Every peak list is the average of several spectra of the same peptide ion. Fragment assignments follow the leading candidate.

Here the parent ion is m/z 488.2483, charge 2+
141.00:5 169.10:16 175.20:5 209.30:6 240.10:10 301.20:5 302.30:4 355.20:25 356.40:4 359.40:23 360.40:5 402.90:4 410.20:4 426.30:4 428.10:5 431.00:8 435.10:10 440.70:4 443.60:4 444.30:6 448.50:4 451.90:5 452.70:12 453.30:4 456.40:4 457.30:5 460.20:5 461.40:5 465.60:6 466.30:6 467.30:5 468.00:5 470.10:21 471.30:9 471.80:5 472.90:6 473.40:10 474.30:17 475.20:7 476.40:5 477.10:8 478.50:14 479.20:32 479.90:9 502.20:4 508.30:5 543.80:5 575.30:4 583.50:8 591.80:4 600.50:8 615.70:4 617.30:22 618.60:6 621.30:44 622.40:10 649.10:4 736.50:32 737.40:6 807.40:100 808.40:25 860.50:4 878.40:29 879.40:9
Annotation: 175.20 y1 +R; 359.40 y3 +AI; 474.30 y4 +D; 621.30 y5 +F; 736.50 y6 +D; 807.40 y7 +A; 878.40 y8 +A; 169.10 b2 +PA; 240.10 b3 +A; 355.20 b4 +D; 502.20 b5 +F; 617.30 b6 +D; 457.30 y4-NH3; 860.50 y8-H2O; 479.20 prec-H2O 2+; 356.40 b4 isotope; 360.40 y3 isotope; 475.20 y4 isotope; 622.40 y5 isotope; 737.40 y6 isotope; 808.40 y7 isotope; 879.40 y8 isotope
Proposed sequence: PAADFDAIR 0.99
Modified residues: none; Calculated mass: 974.4821 Da; Cleavages seen: 7 of 8; Source protein: Pyruvate carboxylase (pyr1, Q9UUE1); Protein positions: 988-996

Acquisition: The sample was taken from Schizosaccharomyces pombe. Tandem mass spectra were obtained by CID. Fragment masses are of low resolution, good to about 0.5 m/z.